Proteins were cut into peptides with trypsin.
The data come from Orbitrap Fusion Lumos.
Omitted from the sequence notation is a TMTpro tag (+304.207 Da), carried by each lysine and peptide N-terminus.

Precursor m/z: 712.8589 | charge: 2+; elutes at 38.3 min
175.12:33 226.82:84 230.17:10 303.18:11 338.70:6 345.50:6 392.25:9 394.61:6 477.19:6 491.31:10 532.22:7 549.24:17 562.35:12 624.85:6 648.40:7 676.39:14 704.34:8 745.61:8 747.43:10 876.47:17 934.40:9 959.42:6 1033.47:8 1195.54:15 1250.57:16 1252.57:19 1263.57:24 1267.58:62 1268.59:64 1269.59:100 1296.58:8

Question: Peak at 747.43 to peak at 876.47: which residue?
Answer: The spacing comes out at 129.04. That corresponds to glutamate (E), residue mass 129.04.

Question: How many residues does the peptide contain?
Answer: Residues: 10.

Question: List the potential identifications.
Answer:
- SVANAEQMDR [0.99]

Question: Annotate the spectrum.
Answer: y1 = 175.12; b1 = 392.25; b2 = 491.31; y4-17 = 532.22; y4 = 549.24; b3 = 562.35; a4 = 648.40; b4 = 676.39; precursor-17^2 = 704.34; b5 = 747.43; b6 = 876.47; y8 = 934.40; y9 = 1033.47

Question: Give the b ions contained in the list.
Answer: b1, b2, b3, b4, b5 and b6.